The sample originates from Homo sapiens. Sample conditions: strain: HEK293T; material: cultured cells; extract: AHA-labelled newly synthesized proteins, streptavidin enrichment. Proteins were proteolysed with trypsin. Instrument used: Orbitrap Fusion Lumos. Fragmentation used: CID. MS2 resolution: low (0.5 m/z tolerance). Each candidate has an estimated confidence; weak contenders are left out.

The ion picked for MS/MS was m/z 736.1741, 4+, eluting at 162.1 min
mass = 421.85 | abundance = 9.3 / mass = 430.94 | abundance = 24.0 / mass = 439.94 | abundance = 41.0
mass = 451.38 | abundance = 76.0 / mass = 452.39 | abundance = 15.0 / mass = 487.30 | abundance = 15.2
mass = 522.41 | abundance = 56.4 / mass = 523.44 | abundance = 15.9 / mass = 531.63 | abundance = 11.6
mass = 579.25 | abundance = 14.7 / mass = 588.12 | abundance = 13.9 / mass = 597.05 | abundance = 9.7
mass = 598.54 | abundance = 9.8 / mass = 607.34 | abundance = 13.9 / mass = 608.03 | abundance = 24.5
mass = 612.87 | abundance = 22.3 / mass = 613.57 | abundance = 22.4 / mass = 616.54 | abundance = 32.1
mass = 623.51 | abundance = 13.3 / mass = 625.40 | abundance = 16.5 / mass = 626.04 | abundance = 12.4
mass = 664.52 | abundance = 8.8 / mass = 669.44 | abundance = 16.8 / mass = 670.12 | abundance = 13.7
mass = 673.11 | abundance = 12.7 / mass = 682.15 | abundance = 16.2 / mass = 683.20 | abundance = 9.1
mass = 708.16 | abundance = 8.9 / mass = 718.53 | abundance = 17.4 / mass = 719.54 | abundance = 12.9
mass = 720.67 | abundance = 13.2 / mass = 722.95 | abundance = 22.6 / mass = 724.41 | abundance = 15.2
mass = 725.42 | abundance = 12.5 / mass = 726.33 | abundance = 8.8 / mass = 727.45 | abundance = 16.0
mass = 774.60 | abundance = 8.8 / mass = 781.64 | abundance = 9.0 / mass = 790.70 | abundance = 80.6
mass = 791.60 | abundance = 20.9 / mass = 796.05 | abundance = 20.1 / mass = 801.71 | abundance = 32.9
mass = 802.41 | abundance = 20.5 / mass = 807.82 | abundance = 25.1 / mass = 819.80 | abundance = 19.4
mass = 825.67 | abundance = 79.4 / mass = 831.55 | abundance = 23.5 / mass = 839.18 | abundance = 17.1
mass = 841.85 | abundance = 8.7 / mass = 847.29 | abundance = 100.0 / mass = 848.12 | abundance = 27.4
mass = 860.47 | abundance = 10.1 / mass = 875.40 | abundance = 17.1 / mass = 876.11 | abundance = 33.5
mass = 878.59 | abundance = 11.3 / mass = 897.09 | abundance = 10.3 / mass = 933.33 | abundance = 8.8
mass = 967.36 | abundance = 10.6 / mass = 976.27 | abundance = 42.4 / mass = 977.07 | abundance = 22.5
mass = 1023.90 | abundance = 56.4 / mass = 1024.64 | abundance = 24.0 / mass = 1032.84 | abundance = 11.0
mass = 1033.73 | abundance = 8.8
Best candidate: (+304.21)-ILTSVDQYLELIGNSLPGTTAK(+304.21) - 0.99
Modifications: a TMTpro tag on the N-terminus and a TMTpro tag on K22
Calculated monoisotopic mass: 2940.6669 Da
Intensity explained: 39%
Cleavages seen: 8 of 21
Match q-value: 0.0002
Residues whose order the peaks leave open: I1-L11, G13-S15, P17-G18
Peak assignments:
* 439.94 = y6++
* 451.38 = y1
* 452.39 = y1 M+1
* 522.41 = y2
* 523.44 = y2 M+1
* 623.51 = y3
* 682.15 = y11++
* 724.41 = y4
* 781.64 = y5 or b11-H2O++
* 790.70 = b11++
* 847.29 = b12++
* 878.59 = y6
* 976.27 = b15++
* 1023.90 = b16-H2O++
* 1032.84 = b16++